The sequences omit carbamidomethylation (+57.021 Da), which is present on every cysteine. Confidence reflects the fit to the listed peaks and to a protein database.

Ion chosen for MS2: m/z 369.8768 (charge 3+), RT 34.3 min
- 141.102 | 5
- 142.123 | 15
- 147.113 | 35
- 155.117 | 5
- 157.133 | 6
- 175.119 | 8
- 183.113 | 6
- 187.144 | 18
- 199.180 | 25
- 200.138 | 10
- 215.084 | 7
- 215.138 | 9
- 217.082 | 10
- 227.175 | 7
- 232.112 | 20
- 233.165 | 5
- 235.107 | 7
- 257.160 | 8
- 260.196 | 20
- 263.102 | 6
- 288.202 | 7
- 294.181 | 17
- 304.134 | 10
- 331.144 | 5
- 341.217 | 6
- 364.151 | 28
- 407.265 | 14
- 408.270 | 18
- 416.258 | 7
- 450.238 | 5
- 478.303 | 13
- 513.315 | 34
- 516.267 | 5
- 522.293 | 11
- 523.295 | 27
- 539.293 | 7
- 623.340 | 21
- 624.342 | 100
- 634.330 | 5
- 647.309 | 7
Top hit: APTPDLPIQR
Probability: 0.90
Mods: none | Error: +0.1 ppm | Explained intensity: 11% | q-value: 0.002 | Protein's organism: Bos taurus | Residues whose order the peaks leave open: A1-L6, I8-Q9
Ion assignments: 175.119 (y1); 416.258 (y3); 513.315 (y4); 257.160 (y4++); 141.102 (a2)

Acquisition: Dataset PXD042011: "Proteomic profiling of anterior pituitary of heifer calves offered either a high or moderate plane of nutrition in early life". Species: Bos taurus. The study asks how an enhanced plane of nutrition in early life affects the anterior pituitary proteome of heifer calves. Calves were fed a high or moderate plane of nutrition from 3 to 21 weeks of age. Anterior pituitary tissue was then harvested for label-free proteomics. Sample conditions: material: anterior pituitary; time: 21 weeks of age. Digested with trypsin. MS/MS on Q Exactive HF, fragmentation by HCD.